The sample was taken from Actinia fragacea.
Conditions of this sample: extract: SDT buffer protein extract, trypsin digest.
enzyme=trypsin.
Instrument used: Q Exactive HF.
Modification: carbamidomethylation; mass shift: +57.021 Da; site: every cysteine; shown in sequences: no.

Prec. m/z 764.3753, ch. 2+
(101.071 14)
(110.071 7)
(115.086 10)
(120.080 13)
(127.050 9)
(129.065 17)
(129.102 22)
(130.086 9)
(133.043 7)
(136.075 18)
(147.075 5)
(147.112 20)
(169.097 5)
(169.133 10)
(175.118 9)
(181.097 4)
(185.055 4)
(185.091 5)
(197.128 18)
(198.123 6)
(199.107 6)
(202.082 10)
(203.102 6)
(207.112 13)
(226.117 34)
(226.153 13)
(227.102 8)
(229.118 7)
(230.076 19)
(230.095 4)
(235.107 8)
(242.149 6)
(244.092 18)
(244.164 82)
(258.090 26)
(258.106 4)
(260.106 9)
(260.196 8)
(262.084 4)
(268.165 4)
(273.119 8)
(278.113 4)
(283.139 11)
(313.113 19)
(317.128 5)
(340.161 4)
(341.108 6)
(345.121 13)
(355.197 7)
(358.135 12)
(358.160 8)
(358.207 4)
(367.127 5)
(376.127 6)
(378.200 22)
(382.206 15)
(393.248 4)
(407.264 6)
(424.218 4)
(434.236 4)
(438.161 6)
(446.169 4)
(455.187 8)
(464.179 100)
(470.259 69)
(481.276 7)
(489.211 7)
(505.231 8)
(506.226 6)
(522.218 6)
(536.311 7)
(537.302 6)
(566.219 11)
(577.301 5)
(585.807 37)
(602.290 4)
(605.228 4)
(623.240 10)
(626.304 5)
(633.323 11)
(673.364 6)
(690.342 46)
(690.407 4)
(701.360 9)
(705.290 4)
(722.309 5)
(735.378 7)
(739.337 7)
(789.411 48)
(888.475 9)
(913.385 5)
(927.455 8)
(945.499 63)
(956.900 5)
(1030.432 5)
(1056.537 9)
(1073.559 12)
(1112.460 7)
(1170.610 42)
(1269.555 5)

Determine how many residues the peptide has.
It has 15 residues.

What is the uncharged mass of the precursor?
The value is 1526.736 Da, the product of (m/z − 1.00728) and 2.

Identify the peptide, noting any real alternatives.
1. GADNPQGVVGYPEPK (prob. 99%)

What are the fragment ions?
101.071 = a2, 129.065 = b2, 129.102 = y1-18, 130.086 = y1-17, 136.075 = imm. Y, 147.112 = y1, 198.123 = int. PQ-28, 199.107 = int. PE-28, 202.082 = int. DN-28, 226.117 = int. PQ, 226.153 = y2-18, 227.102 = int. PE, 230.076 = int. DN, 244.092 = b3, 244.164 = y2, 283.139 = int. PQG, 340.161 = int. NPQ, 341.108 = b4-17, 355.197 = y3-18, 358.135 = b4, 382.206 = int. PQGV, 438.161 = b5-17, 455.187 = b5, 470.259 = y4, 481.276 = int. PQGVV, 566.219 = b6-17, 577.301 = y11-17(2+), 585.807 = y11(2+), 623.240 = b7-17, 633.323 = y5, 690.342 = y6, 722.309 = b8-17, 739.337 = b8, 789.411 = y7, 888.475 = y8, 945.499 = y9, 1056.537 = y10-17, 1073.559 = y10, 1170.610 = y11

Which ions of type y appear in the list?
y1, y2, y4, y5, y6, y7, y8, y9, y10 and y11.

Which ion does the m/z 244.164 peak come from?
The ion observed at m/z 244.164 is y2. It represents the last 2 residues (PK), charge 1+.

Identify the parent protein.
Heterogeneous nuclear ribonucleoprotein R-like (LOC116302305, A0A6P8IKW7, Actinia tenebrosa), residues 574 to 588.

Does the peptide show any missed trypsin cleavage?
Count: 0.